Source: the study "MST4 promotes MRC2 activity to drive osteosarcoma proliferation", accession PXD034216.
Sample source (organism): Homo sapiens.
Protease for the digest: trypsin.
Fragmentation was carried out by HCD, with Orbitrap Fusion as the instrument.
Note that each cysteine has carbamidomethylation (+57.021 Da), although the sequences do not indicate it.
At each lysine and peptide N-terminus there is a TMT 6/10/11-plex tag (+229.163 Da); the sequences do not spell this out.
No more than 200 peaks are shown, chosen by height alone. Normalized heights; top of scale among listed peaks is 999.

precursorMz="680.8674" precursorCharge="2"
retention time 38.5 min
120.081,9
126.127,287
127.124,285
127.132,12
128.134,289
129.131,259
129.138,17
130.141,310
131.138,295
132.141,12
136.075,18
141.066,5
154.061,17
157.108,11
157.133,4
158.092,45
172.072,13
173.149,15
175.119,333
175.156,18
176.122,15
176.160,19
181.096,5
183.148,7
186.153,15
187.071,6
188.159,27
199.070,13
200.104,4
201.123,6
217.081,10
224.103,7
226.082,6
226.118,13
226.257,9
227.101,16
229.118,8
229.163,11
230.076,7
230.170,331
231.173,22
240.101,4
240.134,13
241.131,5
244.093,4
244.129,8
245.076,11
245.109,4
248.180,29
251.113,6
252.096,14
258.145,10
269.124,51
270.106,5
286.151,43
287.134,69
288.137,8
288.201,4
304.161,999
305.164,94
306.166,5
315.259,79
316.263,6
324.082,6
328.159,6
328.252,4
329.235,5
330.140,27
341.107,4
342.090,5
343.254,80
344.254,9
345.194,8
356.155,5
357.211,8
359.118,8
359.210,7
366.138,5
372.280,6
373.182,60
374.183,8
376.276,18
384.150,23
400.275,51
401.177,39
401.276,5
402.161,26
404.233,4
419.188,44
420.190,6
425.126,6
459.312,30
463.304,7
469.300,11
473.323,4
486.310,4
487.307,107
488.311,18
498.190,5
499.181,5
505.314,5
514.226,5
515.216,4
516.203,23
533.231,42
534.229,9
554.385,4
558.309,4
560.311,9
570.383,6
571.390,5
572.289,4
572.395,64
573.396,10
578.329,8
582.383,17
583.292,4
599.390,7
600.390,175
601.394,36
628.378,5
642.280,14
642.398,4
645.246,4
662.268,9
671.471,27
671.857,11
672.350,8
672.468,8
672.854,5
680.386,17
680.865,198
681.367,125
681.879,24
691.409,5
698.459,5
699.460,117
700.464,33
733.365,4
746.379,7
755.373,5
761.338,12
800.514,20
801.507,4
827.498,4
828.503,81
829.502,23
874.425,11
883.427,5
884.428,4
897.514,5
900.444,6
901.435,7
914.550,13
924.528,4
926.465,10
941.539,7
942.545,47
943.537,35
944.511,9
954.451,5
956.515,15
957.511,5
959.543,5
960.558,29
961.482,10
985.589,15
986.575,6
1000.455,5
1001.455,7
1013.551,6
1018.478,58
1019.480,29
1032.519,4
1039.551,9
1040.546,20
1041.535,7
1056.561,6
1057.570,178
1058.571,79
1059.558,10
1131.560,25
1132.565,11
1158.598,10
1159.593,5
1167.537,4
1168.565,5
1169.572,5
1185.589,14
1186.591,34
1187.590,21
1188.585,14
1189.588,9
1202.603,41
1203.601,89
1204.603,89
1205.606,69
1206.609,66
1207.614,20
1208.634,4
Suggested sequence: LGSLVENN(deam)ER (confident, 99%)
Modified residues: deamidation on N8; Calculated mass: 1359.7197 Da; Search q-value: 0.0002; Precursor neutral mass: 1359.720 Da
Peak assignments: 304.161 is y2 | 175.119 is y1 | 230.170 is tag ion | 130.141 is reporter ion | 131.138 is reporter ion | 128.134 is reporter ion | 126.127 is reporter ion | 127.124 is reporter ion | 129.131 is reporter ion | 680.865 is precursor²⁺ | 1057.570 is b8 | 600.390 is b4 | 681.367 is precursor²⁺ M+1 | 699.460 is b5 | 487.307 is b3 | 305.164 is y2 M+1 | 828.503 is b6 | 343.254 is b1 | 315.259 is a1 | 1058.571 is b8 M+1 | 287.134 is y2-NH3 | 572.395 is a4 | 1018.478 is y9 | 400.275 is b2 | 942.545 is b7 | 158.092 is y1-NH3 | 419.188 is y3 | 286.151 is y2-H2O | 533.231 is y4 | 401.177 is y3-H2O | 601.394 is b4 M+1 | 700.464 is b5 M+1 | 459.312 is a3 | 1019.480 is y9 M+1 | 402.161 is y3-NH3 | 516.203 is y4-NH3 | 829.502 is b6 M+1 | 231.173 is tag ion M+1 | 1040.546 is b8-NH3 | 488.311 is b3 M+1 | 582.383 is b4-H2O | 129.138 is reporter ion | 176.122 is y1 M+1 | 914.550 is a7 | 240.134 is GSL-H2O internal | 132.141 is reporter ion M+1 | 761.338 is y6 | 127.132 is reporter ion | 245.076 is N(deam)E internal | 157.108 is y1-H2O | 874.425 is y7 | 671.857 is precursor-H2O²⁺ | 469.300 is b3-H2O | 573.396 is a4 M+1 | 217.081 is N(deam)E-CO internal | 258.145 is GSL internal | 662.268 is y5 | 534.229 is y4 M+1 | 344.254 is b1 M+1 | 1039.551 is b8-H2O | 359.118 is ENN(deam) internal | 229.118 is VE internal | 288.137 is y2-NH3 M+1 | 357.211 is GSLV internal | 672.350 is precursor-NH3²⁺ | 230.076 is NN(deam) internal | 1001.455 is y9-NH3 | 420.190 is y3 M+1 | 372.280 is a2 | 226.082 is EN-H2O internal | 201.123 is SL internal | 316.263 is a1 M+1 | 306.166 is y2 M+2 | 672.854 is precursor-NH3²⁺ M+1 | 401.276 is b2 M+1 | 244.093 is EN internal | 341.107 is ENN(deam)-H2O internal | 645.246 is y5-NH3 | 515.216 is y4-H2O | 924.528 is b7-H2O